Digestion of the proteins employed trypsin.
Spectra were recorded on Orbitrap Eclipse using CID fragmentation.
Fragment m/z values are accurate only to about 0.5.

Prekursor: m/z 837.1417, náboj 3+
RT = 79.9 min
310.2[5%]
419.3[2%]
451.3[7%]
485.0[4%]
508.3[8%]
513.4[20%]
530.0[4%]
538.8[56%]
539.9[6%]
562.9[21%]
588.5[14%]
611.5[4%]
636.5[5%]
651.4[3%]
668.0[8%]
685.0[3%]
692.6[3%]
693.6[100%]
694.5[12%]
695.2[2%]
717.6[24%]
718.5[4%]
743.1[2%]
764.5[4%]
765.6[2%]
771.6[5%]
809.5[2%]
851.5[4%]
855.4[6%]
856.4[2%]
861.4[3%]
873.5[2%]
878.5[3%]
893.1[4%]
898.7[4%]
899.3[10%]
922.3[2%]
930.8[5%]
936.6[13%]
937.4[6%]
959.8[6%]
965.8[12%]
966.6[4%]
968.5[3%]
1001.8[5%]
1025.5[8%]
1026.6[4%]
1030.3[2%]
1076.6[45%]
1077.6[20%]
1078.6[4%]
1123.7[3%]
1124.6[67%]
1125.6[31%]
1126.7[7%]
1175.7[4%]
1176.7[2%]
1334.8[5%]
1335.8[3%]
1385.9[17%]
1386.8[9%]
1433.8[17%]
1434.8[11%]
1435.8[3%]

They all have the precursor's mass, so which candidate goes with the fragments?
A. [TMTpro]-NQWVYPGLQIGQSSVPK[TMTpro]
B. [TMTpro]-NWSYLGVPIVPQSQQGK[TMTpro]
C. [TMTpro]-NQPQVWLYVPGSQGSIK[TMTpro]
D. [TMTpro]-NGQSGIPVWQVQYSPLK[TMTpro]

The answer is [TMTpro]-NWSYLGVPIVPQSQQGK[TMTpro], option B.

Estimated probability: 99%
Annotated peaks: y(1) +K[TMTpro] = 451.3, y(2) +G = 508.3, y(3) +Q = 636.5, y(4) +Q = 764.5, y(5) +S = 851.5, y(7) +PQ = 1076.6, y(7)^2+ = 538.8, y(8) +V = 1175.7, y(8)^2+ = 588.5, y(10) +PI = 1385.9, y(10)^2+ = 693.6, y(11)^2+ +V = 743.1, y(12)^2+ +G = 771.6, b(1) +[TMTpro]-N = 419.3, b(4) +WSY = 855.4, b(5) +L = 968.5, b(6) +G = 1025.5, b(6)^2+ = 513.4, b(7) +V = 1124.6, b(7)^2+ = 562.9, b(8)^2+ +P = 611.5, b(9) +I = 1334.8, b(9)^2+ = 668.0, b(10) +V = 1433.8, b(10)^2+ = 717.6, b(13)^2+ +PQS = 873.5, b(15)^2+ +QQ = 1001.8, y(4) isotope = 765.6, b(4) isotope = 856.4, b(6) isotope = 1026.6, y(7) isotope = 1077.6, b(7) isotope = 1125.6, y(8) isotope = 1176.7, b(9) isotope = 1335.8, y(10) isotope = 1386.8, b(10) isotope = 1434.8